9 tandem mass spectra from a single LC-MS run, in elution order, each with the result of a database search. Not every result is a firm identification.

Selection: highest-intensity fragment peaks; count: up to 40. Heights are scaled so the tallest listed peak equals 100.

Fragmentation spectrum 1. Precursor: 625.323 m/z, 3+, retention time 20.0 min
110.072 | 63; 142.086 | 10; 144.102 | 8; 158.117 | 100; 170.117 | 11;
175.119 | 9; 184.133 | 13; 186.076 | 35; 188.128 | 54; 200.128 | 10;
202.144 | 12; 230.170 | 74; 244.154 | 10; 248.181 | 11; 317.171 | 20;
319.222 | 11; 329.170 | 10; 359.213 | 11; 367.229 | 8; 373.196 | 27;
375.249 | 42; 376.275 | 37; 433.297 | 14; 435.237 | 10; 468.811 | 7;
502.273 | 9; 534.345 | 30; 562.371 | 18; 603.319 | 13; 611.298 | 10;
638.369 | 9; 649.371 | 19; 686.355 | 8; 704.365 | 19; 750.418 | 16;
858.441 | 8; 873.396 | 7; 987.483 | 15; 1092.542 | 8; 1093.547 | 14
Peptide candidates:
#1 [TMT6plex]-EE[Methyl]TTPGEHTDTGK[TMT6plex], probability 85%
Explained intensity: 42%
Cleavages seen: 11 of 12
Peaks accounted for: tag ion (230.17), Imm-H (110.07), y1 (376.28), y3 (534.35), y4 (649.37), b4 (704.37), y5 (750.42), b7 (987.48), y2 (433.30), b3 (603.32), b1 (359.21), y6-H2O^2+ (435.24), b2 (502.27), b4-H2O (686.36), b6 (858.44)

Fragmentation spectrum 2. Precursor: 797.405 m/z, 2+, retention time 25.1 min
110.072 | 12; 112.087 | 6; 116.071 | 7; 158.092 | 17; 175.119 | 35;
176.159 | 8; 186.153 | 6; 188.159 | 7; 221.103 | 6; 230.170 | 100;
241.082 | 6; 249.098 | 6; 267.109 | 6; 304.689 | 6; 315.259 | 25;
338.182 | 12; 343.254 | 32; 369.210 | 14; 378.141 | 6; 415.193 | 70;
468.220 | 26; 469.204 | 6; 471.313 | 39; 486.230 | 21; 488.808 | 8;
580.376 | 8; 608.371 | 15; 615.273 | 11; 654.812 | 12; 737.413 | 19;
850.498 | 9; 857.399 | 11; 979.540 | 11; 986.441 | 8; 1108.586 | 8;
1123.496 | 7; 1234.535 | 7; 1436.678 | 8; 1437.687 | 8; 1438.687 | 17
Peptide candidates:
#1 [TMT6plex]-IQHELEEAE[Dehydrated]ER, probability 30%
#2 [TMT6plex]-LQHELEEAE[Dehydrated]ER, probability 30%
#3 [TMT6plex]-IQHELEEAEE[Dehydrated]R, probability 30%
Peaks accounted for for the leading candidate: tag ion (230.17), y3 (415.19), b2 (471.31), y1 (175.12), b1 (343.25), y4-H2O (468.22), a1 (315.26), y4 (486.23), b4 (737.41), y1-NH3 (158.09), b3 (608.37), Imm-H (110.07), b6 (979.54), y5 (615.27), y7 (857.40), b5 (850.50), y8 (986.44), b7 (1108.59), a3 (580.38), y9 (1123.50), y10-NH3 (1234.54), int E[Dehydrated]E (241.08), int HE (267.11), Imm-R-NH3 (112.09), y4-NH3 (469.20), int HE-H2O (249.10)

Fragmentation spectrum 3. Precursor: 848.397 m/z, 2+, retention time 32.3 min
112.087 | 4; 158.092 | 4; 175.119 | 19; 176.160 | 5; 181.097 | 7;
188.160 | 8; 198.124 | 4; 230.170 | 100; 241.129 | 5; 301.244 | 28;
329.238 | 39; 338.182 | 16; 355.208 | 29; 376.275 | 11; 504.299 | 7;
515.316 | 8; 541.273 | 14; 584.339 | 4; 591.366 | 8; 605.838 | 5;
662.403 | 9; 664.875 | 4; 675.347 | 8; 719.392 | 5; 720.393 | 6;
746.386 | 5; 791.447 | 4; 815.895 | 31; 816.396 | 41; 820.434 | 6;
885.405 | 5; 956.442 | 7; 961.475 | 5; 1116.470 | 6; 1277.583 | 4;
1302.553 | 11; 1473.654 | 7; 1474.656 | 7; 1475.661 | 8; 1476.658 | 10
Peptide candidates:
#1 [TMT6plex]-VWC[Carbamidomethyl]ATNEGEPM[Oxidation]R selected as M+1, probability 85%
#2 [TMT6plex]-VWC[Carbamidomethyl]ATNEGEP[Oxidation]MR selected as M+1, probability 10%
Explained intensity: 71%
Cleavages seen: 6 of 11
Peaks accounted for for the leading candidate: tag ion (230.17), precursor-CH4SO^2+ isotope (816.40), b1 (329.24), precursor-CH4SO^2+ (815.90), y3-CH4SO (355.21), a1 (301.24), y1 (175.12), y5-CH4SO (541.27), y11-CH4SO (1302.55), b2 (515.32), b3 (675.35), y9-CH4SO (956.44), y10-CH4SO (1116.47), b4 (746.39), y8-CH4SO (885.41), b6 (961.48), y1-NH3 (158.09), Imm-R-NH3 (112.09)

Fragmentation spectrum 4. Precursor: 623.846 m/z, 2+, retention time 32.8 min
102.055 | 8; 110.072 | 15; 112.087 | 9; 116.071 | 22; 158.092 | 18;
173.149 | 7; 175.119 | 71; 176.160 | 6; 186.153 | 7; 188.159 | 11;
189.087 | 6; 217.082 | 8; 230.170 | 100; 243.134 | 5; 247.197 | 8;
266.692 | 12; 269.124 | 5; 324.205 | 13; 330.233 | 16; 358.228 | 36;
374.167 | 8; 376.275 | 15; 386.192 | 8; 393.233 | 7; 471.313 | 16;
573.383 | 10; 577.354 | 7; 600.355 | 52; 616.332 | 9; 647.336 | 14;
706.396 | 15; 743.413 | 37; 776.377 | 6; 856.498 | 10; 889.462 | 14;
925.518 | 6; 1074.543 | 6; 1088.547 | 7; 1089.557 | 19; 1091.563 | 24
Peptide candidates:
#1 [TMT6plex]-QITE[Methyl]EVER, probability 15%
#2 [TMT6plex]-QITEE[Methyl]VER, probability 15%
#3 [TMT6plex]-QITEEVE[Methyl]R, probability 5%
Peaks accounted for for the leading candidate: tag ion (230.17), y1 (175.12), b1 (358.23), y1-NH3 (158.09), a1 (330.23), b2 (471.31), y7 (889.46), Imm-R-NH3 (112.09), Imm-E (102.06), y6 (776.38), b6-H2O (925.52)

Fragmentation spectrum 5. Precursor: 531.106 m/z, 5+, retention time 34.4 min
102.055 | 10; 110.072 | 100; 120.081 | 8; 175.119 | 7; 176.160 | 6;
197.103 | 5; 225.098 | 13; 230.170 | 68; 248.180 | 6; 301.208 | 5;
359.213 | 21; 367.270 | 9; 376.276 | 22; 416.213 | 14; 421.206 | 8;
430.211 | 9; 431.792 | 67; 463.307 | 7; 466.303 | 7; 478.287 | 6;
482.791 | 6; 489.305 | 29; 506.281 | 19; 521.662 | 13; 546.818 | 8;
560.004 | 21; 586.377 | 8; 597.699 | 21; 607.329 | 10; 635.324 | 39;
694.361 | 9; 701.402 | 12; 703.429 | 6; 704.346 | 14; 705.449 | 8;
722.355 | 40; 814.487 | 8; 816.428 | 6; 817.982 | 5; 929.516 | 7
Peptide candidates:
#1 [TMT6plex]-EFESHLDK[TMT6plex]LDN[Deamidated]EK[TMT6plex]K[TMT6plex] selected as M+2, probability 90%
Explained intensity: 86%
Cleavages seen: 12 of 13
Peaks accounted for: Imm-H (110.07), tag ion (230.17), y3^2+ (431.79), b4 (722.36), b3 (635.32), y4^2+ (489.31), y1 (376.28), y9^3+ (597.70), b1 (359.21), y8^3+ (560.00), b2 (506.28), b4-H2O (704.35), int SH (225.10), y7^3+ (521.66), int DK[TMT6plex]LD (701.40), Imm-E (102.06), a3 (607.33), b5^2+ (430.21), y2^2+ (367.27), a4 (694.36), int LDK[TMT6plex] (586.38), Imm-F (120.08), y5^2+ (546.82), b5-H2O^2+ (421.21), a2 (478.29), int SH-CO (197.10)

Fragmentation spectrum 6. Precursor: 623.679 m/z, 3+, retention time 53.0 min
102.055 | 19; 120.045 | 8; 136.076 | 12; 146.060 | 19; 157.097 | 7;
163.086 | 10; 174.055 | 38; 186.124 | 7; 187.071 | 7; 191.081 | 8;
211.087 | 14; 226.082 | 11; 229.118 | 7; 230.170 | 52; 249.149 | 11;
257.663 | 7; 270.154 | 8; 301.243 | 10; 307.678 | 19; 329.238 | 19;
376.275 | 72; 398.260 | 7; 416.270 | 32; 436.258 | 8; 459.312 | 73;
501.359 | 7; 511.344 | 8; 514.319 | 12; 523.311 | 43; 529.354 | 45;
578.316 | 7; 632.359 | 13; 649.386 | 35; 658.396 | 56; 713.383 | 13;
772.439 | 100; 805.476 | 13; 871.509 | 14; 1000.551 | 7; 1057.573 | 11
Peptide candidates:
#1 [TMT6plex]-VSLENVEGVW[Trp->Kynurenin]M[Oxidation]K[TMT6plex], probability 90%
Explained intensity: 76%
Cleavages seen: 11 of 11
Peaks accounted for: b5 (772.44), y2-CH4SO (459.31), y1 (376.28), b4 (658.40), tag ion (230.17), b3 (529.35), y2 (523.31), y3-CH4SO (649.39), b2 (416.27), b1 (329.24), Imm-E (102.06), b6 (871.51), y5-CH4SO (805.48), y3 (713.38), b8 (1057.57), a1 (301.24), b3-H2O (511.34), int VE (229.12), b2-H2O (398.26), b7 (1000.55), int EG (187.07), a3 (501.36), int GV (157.10)

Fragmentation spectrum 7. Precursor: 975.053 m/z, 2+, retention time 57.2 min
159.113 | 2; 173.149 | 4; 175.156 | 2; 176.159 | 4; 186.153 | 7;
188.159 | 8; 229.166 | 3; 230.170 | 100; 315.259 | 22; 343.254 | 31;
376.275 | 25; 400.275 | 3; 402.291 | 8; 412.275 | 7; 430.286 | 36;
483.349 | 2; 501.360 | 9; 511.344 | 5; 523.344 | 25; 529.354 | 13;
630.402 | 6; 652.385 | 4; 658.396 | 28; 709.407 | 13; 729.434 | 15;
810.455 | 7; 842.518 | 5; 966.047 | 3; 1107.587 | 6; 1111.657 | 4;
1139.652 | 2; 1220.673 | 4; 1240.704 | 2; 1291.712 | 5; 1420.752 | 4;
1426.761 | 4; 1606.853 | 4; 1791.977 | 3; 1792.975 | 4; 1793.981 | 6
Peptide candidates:
#1 [TMT6plex]-LSVEALN[Ammonia-loss]SLTGEFK[TMT6plex], probability 70%
Peaks accounted for: tag ion (230.17), b2 (430.29), b1 (343.25), b4 (658.40), y2 (523.34), y1 (376.28), a1 (315.26), b5 (729.43), b3 (529.35), y4 (709.41), a3 (501.36), a2 (402.29), y5 (810.46), b2-H2O (412.28), y8 (1107.59), a4 (630.40), b3-H2O (511.34), y10 (1291.71), b6 (842.52), y9 (1220.67), y11 (1420.75), y3 (652.39), a9 (1111.66), y13 (1606.85), b12 (1426.76), precursor-H2O^2+ (966.05), b9 (1139.65), b10 (1240.70)

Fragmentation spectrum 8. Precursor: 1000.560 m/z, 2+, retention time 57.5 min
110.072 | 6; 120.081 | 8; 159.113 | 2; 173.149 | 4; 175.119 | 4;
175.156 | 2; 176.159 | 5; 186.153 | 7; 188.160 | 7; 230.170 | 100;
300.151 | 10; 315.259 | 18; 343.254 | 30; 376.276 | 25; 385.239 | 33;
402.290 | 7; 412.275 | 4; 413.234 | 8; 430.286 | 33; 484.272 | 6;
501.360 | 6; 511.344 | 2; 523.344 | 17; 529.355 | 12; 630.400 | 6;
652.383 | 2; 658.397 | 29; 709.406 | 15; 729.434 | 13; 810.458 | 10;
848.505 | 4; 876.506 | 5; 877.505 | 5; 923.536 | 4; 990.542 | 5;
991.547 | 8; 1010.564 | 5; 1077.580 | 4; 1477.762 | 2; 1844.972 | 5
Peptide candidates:
#1 [TMT6plex]-LSVEAFNSLTGEFK[TMT6plex], probability 75%
Peaks accounted for: tag ion (230.17), b2 (430.29), b1 (343.25), b4 (658.40), y1 (376.28), a1 (315.26), y2 (523.34), y4 (709.41), b5 (729.43), b3 (529.36), y5 (810.46), precursor-H2O^2+ (991.55), Imm-F (120.08), a2 (402.29), a3 (501.36), a4 (630.40), b6 isotope (877.51), y7 (1010.56), b6 (876.51), b7 (990.54), y6 (923.54), b2-H2O (412.28), a6 (848.51), b8 (1077.58), b3-H2O (511.34), y3 (652.38), b12 (1477.76)

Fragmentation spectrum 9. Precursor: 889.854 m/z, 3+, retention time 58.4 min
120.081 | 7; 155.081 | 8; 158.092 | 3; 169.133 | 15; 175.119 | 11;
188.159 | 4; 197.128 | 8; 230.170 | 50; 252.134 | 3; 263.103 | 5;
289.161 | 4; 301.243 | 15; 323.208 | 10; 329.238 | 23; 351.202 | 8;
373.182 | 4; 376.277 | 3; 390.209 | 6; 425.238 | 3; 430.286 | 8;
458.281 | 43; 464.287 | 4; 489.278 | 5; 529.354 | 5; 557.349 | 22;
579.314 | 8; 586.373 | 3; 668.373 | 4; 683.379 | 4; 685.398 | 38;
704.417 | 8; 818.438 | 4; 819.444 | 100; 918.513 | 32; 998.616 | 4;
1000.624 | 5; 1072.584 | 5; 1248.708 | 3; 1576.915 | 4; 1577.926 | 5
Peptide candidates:
#1 [TMT6plex]-VEVFDVPGP[Oxidation]VLDLK[TMT6plex]PVVTNR, probability 35%
#2 [TMT6plex]-VEVFDVP[Oxidation]GPVLDLK[TMT6plex]PVVTNR, probability 25%
#3 [TMT6plex]-VEVFDVPGPVLDLK[TMT6plex]P[Oxidation]VVTNR, probability 5%
Peaks accounted for for the leading candidate: b5 (819.44), tag ion (230.17), b2 (458.28), y6 (685.40), b6 (918.51), b1 (329.24), b3 (557.35), a1 (301.24), int VP-CO (169.13), y1 (175.12), b4 (704.42), int VP (197.13), int PG (155.08), a2 (430.29), Imm-F (120.08), y3 (390.21), a3 (529.35), y4 (489.28), int FD (263.10), b8 (1072.58), y2 (289.16), y6-NH3 (668.37), y3-NH3 (373.18), y1-NH3 (158.09), int DLK[TMT6plex] (586.37)

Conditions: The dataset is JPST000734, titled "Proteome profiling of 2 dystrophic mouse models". Biological source: Mus musculus. Muscle cryosections lysed in SDS, filter-aided digestion with trypsin, TMT10plex labelling, IPG-IEF pH 3.7-4.9 peptide fractionation; nanoLC C18 with DMSO/formic acid gradient, Q Exactive data-dependent top-5 HCD. The sample: strain: C57BL/6 background; material: tibialis anterior muscle; health: mixed: healthy and Duchenne muscular dystrophy models; multiplexed genotypes: wild type, mdx, mdx52 (3 mice each); fraction: IEF fraction 51. The enzyme used for digestion was trypsin. Acquired on Q Exactive with HCD.